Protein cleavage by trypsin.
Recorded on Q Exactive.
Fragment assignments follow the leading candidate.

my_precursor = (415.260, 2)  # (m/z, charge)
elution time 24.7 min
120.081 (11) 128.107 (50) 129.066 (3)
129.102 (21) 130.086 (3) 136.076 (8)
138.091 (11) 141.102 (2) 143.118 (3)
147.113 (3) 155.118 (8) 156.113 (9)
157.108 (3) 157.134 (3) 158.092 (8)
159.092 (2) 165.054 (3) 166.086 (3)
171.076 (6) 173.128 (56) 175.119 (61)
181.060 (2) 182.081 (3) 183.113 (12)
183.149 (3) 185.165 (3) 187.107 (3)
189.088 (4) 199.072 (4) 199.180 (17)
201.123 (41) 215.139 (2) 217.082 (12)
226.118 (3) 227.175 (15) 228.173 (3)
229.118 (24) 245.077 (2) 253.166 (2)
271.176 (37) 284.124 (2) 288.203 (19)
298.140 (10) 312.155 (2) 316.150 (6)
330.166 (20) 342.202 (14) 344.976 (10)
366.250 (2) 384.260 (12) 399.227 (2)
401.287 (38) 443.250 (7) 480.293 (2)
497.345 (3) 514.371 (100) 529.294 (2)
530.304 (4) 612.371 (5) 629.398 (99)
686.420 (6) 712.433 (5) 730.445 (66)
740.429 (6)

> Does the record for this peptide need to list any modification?
No reportable modification.

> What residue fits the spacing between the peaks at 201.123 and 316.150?
They sit 115.027 apart, and that matches aspartate (D) (residue mass 115.027).

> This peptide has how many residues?
Length: 7 residues.

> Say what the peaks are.
157.108 [y1-18] | 158.092 [y1-17] | 173.128 [a2] | 175.119 [y1] | 183.113 [b2-18] | 189.088 [internal TD-28] | 199.072 [internal TD-18] | 199.180 [internal II-28] | 201.123 [b2] | 217.082 [internal TD] | 227.175 [internal II] | 229.118 [internal DI] | 271.176 [y2-17] | 288.203 [y2] | 298.140 [b3-18] | 312.155 [internal TDI-18] | 316.150 [b3] | 330.166 [internal TDI] | 342.202 [internal DII] | 384.260 [y3-17] | 401.287 [y3] | 443.250 [internal TDII] | 497.345 [y4-17] | 514.371 [y4] | 612.371 [y5-17] | 629.398 [y5] | 712.433 [y6-18] | 730.445 [y6]

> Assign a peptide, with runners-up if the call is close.
- VTDIIIR [99%]

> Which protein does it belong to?
40S ribosomal protein S3 (AA0117_g7188, A0A177DVM2, Alternaria alternata), residues 48 to 54; it is shared, with other genes numbering 2.

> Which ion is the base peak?
m/z 514.371 is labelled y4, which refers to the last 4 residues (IIIR), charge 1+.